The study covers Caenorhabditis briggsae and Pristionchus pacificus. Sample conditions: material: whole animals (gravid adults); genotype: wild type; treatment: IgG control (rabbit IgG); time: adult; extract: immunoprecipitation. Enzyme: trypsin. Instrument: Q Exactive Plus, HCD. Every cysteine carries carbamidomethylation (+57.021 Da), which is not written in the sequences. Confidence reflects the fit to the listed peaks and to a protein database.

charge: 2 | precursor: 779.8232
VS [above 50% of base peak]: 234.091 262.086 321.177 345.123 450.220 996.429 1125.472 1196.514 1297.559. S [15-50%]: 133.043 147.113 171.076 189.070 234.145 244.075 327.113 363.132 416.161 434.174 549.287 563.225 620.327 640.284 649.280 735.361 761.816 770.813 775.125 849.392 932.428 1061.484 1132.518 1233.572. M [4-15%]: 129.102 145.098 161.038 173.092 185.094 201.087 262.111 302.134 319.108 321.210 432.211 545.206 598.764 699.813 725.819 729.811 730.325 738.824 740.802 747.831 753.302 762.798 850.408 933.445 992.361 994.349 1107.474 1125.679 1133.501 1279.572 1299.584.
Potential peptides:
1) CTTAEM(ox)NDAVESSK (0.99)
Formula: C59H99N17O28S2
Matched intensity: 79%
Bond coverage: 13 of 13
Protein: Probable methylmalonate-semialdehyde/malonate-semialdehyde dehydrogenase [acylating], mitochondrial (WBGene00108100, A0A2A6CZ33)
Protein positions: 60-73
Protein's organism: Pristionchus pacificus
Precursor neutral mass: 1557.632 Da
Residues the ladder does not order: none
Fragment assignments: 129.102 y1-H2O, 133.043 a1, 145.098 internal TA-CO, 147.113 y1, 173.092 internal TA, 201.087 internal AE, 234.091 a2, 234.145 y2, 244.075 b2-H2O, 262.086 b2, 302.134 internal TAE, 321.177 y3, 345.123 b3-H2O, 363.132 b3, 416.161 b4-H2O, 432.211 y4-H2O, 434.174 b4, 450.220 y4, 545.206 b5-H2O, 549.287 y5, 598.764 y11++, 620.327 y6, 640.284 y12-H2O++, 649.280 y12++, 699.813 y13++, 735.361 y7, 770.813 parent-H2O++, 849.392 y8, 932.428 y9-CH4SO, 992.361 b9-H2O, 996.429 y9, 1107.474 y10-H2O, 1125.472 y10, 1132.518 y11-CH4SO, 1196.514 y11, 1297.559 y12